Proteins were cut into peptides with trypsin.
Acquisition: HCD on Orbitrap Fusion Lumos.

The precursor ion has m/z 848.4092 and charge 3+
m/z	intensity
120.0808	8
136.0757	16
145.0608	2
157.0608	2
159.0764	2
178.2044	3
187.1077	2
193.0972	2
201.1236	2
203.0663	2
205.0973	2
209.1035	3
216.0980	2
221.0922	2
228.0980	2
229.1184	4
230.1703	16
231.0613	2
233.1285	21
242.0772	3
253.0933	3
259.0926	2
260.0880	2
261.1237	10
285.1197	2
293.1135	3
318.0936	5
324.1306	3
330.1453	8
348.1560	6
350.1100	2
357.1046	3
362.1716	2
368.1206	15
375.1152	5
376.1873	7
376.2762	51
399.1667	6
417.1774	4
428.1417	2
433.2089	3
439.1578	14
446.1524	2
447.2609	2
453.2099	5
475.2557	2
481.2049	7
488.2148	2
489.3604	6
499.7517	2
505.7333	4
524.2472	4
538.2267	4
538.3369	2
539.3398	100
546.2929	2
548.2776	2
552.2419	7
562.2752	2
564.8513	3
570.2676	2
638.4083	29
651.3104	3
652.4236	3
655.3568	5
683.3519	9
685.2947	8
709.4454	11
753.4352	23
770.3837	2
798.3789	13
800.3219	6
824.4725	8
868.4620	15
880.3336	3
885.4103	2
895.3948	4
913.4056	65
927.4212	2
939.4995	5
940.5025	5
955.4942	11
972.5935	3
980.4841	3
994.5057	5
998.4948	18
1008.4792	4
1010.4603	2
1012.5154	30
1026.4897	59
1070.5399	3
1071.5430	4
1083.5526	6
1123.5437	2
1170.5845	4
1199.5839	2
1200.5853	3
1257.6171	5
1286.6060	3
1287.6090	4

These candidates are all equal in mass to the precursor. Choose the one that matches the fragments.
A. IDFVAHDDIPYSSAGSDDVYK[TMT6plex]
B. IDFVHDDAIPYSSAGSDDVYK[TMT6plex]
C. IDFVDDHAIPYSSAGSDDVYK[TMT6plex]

A = IDFVAHDDIPYSSAGSDDVYK[TMT6plex]. Matched b and y ions by option: 21 for A, 18 for B and 18 for C.

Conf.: 99%
Interpreted peaks:
- y2, 539.3398
- b8, 913.4056
- b9, 1026.4897
- y1, 376.2762
- y7, 1012.5154
- y3, 638.4083
- y4, 753.4352
- PY-CO internal, 233.1285
- a9, 998.4948
- cleaved tag, 230.1703
- immonium Y, 136.0757
- HDD internal, 368.1206
- y5, 868.4620
- AHDD internal, 439.1578
- b7, 798.3789
- y6, 955.4942
- PY internal, 261.1237
- b6, 683.3519
- PYS-H2O internal, 330.1453
- immonium F, 120.0808
- b3, 376.1873
- HDDI internal, 481.2049
- y8, 1083.5526
- PYS internal, 348.1560
- a6, 655.3568
- SDD internal, 318.0936
- GSDD internal, 375.1152
- y10, 1257.6171
- y7-H2O, 994.5057
- y9, 1170.5845
- b2, 229.1184
- b8-H2O, 895.3948
- b11 isotope, 1287.6090
- b9-H2O, 1008.4792
- DFVA internal, 433.2089
- AH internal, 209.1035
- AHD internal, 324.1306
- HD internal, 253.0933
- GSD-H2O internal, 242.0772
- b11, 1286.6060
- SD internal, 203.0663
- b5, 546.2929
- a8, 885.4103
- a7, 770.3837
- DFV internal, 362.1716
- GS internal, 145.0608
- SA internal, 159.0764
- a2, 201.1236
- b4, 475.2557
- GSD internal, 260.0880
- SAG internal, 216.0980
- DD internal, 231.0613
- b10(2+), 562.2752
- b10, 1123.5437
- a4, 447.2609